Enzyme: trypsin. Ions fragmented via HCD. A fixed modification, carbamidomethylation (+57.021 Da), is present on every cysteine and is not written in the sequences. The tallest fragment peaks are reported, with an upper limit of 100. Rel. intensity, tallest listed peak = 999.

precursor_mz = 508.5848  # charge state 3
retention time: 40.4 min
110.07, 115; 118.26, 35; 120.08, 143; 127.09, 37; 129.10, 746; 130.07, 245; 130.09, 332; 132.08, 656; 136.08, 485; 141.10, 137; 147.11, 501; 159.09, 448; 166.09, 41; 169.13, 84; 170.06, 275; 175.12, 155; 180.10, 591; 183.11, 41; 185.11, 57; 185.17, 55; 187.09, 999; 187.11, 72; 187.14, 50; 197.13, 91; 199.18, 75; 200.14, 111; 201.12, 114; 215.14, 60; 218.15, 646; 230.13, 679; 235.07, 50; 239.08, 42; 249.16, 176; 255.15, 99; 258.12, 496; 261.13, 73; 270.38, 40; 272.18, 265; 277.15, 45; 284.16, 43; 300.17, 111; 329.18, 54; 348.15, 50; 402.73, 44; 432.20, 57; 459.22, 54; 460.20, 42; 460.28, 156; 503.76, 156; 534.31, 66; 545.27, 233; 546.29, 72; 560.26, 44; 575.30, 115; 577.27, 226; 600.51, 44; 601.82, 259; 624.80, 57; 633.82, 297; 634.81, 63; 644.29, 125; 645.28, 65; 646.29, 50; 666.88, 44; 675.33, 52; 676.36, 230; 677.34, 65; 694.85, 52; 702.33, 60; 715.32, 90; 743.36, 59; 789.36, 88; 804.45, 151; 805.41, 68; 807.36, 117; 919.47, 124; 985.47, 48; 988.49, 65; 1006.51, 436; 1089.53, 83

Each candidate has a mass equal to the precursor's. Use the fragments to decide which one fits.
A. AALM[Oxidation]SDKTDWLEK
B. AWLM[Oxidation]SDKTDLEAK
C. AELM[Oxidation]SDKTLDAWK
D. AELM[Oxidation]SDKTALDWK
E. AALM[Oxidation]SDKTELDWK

Result: B, AWLM[Oxidation]SDKTDLEAK.

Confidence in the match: almost certain, 99%
Fragment assignments: [(129.10, "y1-H2O"), (230.13, "a2"), (218.15, "y2"), (147.11, "y1"), (258.12, "b2"), (159.09, "imm(W)"), (1006.51, "y9"), (130.09, "y1-NH3"), (633.82, "y11(2+)"), (601.82, "y11-CH4SO(2+)"), (545.27, "y10-CH4SO(2+)"), (676.36, "y6"), (577.27, "y10(2+)"), (460.28, "y4"), (503.76, "y9(2+)"), (804.45, "y7"), (919.47, "y8"), (575.30, "y5"), (201.12, "y2-NH3"), (200.14, "y2-H2O"), (988.49, "y9-H2O"), (645.28, "b11-NH3(2+)"), (624.80, "y11-H2O(2+)"), (329.18, "y3-H2O"), (402.73, "y7(2+)")]